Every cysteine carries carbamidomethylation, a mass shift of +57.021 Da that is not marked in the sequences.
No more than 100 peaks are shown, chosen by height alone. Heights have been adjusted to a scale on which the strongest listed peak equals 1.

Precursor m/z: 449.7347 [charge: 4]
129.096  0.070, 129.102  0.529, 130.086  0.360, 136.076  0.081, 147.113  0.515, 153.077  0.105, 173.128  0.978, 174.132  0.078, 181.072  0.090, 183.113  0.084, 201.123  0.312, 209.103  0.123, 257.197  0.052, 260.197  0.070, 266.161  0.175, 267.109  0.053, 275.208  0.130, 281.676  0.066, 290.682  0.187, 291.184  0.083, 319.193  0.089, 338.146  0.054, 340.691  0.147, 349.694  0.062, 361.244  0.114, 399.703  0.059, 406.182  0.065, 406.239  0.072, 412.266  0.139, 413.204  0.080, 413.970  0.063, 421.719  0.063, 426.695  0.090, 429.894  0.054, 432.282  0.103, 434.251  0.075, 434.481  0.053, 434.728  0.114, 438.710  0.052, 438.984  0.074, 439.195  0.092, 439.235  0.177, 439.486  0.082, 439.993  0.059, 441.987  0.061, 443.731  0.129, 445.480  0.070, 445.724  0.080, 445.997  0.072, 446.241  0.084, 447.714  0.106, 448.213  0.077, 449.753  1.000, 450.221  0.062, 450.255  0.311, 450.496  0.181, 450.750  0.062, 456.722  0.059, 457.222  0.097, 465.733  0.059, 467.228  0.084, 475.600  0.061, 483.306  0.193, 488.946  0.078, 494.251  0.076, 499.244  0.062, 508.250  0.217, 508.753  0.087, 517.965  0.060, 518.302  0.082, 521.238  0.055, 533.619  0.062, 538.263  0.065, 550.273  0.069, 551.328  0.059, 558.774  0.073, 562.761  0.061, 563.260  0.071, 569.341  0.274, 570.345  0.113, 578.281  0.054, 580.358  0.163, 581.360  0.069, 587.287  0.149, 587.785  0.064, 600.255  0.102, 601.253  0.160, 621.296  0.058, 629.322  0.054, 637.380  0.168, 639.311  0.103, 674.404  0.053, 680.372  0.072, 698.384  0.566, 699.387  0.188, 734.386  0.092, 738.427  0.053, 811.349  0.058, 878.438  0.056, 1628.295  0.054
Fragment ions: no ion series assigned
Candidate peptides: unknown
Neutral mass: 1794.910 Da

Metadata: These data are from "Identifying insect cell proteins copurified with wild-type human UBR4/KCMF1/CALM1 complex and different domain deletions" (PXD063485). Derived from Trichoplusia ni. Experimental condition: strain: High Five cells; material: purified recombinant human UBR4/KCMF1/CALM1 complex with copurified insect proteins; extract: HisTrap affinity and size-exclusion purification. Digestion was done with trypsin. Instrument used: Orbitrap Exploris 480. Fragmentation used: HCD.